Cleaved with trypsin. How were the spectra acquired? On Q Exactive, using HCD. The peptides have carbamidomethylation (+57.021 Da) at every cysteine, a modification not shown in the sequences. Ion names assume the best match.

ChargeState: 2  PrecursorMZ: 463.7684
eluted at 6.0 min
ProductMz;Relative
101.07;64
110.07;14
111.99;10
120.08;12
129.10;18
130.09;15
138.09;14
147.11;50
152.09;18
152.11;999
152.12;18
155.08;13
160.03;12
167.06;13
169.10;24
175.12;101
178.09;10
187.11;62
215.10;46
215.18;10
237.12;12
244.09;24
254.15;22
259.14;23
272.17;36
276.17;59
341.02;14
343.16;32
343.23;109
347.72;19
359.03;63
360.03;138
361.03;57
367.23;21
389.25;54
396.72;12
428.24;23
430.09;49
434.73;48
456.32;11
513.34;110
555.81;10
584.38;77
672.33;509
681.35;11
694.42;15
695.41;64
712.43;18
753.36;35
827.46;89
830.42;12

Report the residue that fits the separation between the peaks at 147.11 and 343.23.
The gap is 196.12, which matches lysine (K) with crotonylation, residue mass 196.12.

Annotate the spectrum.
y_1 +K at 147.11; y_2 +K(+68.03) at 343.23; y_3 +L at 456.32; y_4 +G at 513.34; y_5 +A at 584.38; y_6 +Q at 712.43; y_7 +D at 827.46; b_2 +VD at 215.10; b_3 +Q at 343.16; y_1-H2O at 129.10; y_1-NH3 at 130.09; y_6-NH3 at 695.41; a_2 at 187.11; internal-GLK(+68.03) at 367.23; immonium Q at 101.07

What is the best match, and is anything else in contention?
1) VDQAGLK(+68.03)K: 0.99

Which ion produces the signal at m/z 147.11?
m/z 147.11 is due to y_1, that is, the last residue (K), charge 1+.

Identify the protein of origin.
PTS system glucose-specific EIICB component (ptsG, P69788), residues 435 to 442.